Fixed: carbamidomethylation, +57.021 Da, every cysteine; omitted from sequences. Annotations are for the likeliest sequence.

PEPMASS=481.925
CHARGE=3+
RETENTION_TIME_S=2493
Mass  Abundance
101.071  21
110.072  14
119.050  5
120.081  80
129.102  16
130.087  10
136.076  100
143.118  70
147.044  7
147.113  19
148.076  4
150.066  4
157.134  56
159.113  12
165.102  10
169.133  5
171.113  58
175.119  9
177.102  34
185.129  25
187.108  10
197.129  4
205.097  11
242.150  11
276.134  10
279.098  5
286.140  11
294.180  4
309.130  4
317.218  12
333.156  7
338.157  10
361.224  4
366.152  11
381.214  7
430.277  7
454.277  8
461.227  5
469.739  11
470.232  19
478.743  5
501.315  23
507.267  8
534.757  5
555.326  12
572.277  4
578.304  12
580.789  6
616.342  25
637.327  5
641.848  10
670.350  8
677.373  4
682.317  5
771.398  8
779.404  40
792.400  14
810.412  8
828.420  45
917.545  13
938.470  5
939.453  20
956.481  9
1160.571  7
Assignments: 147.113 [y1] | 317.218 [y3] | 159.113 [y3²⁺] | 454.277 [y4] | 555.326 [y5] | 670.350 [y6] | 771.398 [y7] | 828.420 [y8] | 956.481 [y9] | 478.743 [y9²⁺] | 1160.571 [y11] | 580.789 [y11²⁺] | 637.327 [y12²⁺] | 171.113 [b2] | 616.342 [b6] | 129.102 [y1-H2O] | 130.087 [y1-NH3] | 810.412 [y8-H2O] | 938.470 [y9-H2O] | 939.453 [y9-NH3] | 469.739 [y9-H2O²⁺] | 470.232 [y9-NH3²⁺] | 572.277 [y11-NH3²⁺] | 143.118 [a2] | 157.134 [internal AL-CO] | 177.102 [internal GF-CO] | 185.129 [internal AL] | 205.097 [internal GF] | 242.150 [internal ALG] | 276.134 [internal FQ] | 333.156 [internal GFQ] | 101.071 [imm Q] | 110.072 [imm H] | 120.081 [imm F]
Top candidate: VALGFQGTDTHGLK - almost certain
Modifications: none
Calculated monoisotopic mass: 1442.7518 Da
Matched intensity: 65%
Protein match: Glycosyl transferase, group 2 family protein (MXAN_1944, Q1DAZ1)
Position in protein: 147-160

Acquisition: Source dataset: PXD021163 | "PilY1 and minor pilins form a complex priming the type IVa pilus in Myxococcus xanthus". The sample material stems from Myxococcus xanthus DK 1622. Cleavage enzyme: trypsin. The instrument used was Q Exactive.